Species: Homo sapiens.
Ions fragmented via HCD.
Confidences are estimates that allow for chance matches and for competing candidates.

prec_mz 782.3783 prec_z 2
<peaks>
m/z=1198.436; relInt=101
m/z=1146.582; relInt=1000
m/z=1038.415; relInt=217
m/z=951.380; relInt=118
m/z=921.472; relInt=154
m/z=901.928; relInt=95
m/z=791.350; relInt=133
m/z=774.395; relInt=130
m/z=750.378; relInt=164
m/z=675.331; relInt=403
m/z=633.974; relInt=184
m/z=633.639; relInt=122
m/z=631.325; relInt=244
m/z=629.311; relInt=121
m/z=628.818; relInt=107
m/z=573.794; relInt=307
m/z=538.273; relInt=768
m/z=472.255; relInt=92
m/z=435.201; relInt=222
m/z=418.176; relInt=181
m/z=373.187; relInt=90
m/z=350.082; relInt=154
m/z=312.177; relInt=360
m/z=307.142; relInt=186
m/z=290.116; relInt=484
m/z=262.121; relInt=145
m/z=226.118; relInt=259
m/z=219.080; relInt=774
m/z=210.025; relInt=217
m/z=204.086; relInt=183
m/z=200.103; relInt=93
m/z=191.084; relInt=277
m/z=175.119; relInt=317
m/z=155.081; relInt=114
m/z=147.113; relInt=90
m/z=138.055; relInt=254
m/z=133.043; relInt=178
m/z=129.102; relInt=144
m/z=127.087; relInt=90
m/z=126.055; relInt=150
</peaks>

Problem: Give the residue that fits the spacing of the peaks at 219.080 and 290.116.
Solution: The separation is 71.036, consistent with alanine (A) at residue mass 71.037.

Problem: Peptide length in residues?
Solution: Residue count: 13.

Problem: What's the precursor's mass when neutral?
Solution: By the relation M = (m/z − 1.00728) × 2, M is 1562.742 Da.

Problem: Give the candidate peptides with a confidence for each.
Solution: M[Oxidation]AAQPQFVHPEHR
Reliability: confident, 99%

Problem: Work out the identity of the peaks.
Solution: 155.081 -> b2-CH4SO, 175.119 -> y1, 191.084 -> a2, 200.103 -> internal AQ, 219.080 -> b2, 226.118 -> b3-CH4SO, 262.121 -> a3, 290.116 -> b3, 312.177 -> y2, 373.187 -> internal PQF, 418.176 -> b4, 472.255 -> internal PQFV, 538.273 -> y4, 573.794 -> y9 2+, 628.818 -> y10-H2O 2+, 629.311 -> y10-NH3 2+, 675.331 -> y5, 750.378 -> precursor-CH4SO 2+, 774.395 -> y6, 921.472 -> y7, 1146.582 -> y9

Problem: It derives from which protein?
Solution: Calsyntenin-1 (CLSTN1, O94985), residues 825 to 837.

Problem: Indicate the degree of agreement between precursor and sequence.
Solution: By calculation the m/z is 782.3779, which means an error of +0.5 ppm.